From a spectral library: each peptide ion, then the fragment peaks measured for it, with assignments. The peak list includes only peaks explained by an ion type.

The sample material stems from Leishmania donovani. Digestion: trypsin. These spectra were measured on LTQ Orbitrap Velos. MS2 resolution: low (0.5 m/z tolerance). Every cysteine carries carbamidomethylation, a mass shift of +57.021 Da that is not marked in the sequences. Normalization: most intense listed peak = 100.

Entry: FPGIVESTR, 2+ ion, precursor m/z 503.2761
175.06=6.2 <y(1)>
217.06=13.5 <a(2)>
227.15=9.9 <b(2)-H2O>
245.10=10.4 <b(2)>
284.15=3.0 <b(3)-H2O>
302.11=7.8 <b(3)>
363.18=15.5 <y(3)>
387.21=31.5 <a(4)>
415.37=14.4 <b(4)>
430.14=15.5 <y(8) 2+>
474.30=10.3 <y(4)-H2O>
514.30=5.0 <b(5)>
573.37=4.1 <y(5)-H2O>
591.27=100.0 <y(5)>
704.51=14.2 <y(6)>
712.38=4.9 <b(7)-H2O>
761.41=66.1 <y(7)>
858.36=3.6 <y(8)>
ID confidence: high

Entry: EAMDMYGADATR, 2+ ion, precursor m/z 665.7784
276.18=4.9 <y(2)>
314.08=9.6 <b(3)-H2O>
347.26=4.3 <y(3)>
419.30=4.1 <a(4)>
429.12=25.2 <b(4)-H2O>
447.20=6.7 <b(4)>
462.20=16.7 <y(4)>
560.17=34.6 <b(5)-H2O>
578.24=6.6 <b(5)>
590.28=100.0 <y(6)>
723.25=13.9 <b(6)-H2O>
741.30=12.3 <b(6)>
753.33=62.7 <y(7)>
780.31=16.5 <b(7)-H2O>
851.29=7.5 <b(8)-H2O>
884.45=24.1 <y(8)>
981.51=4.3 <y(9)-H2O>
999.47=22.0 <y(9)>
1130.52=4.2 <y(10)>
ID confidence: high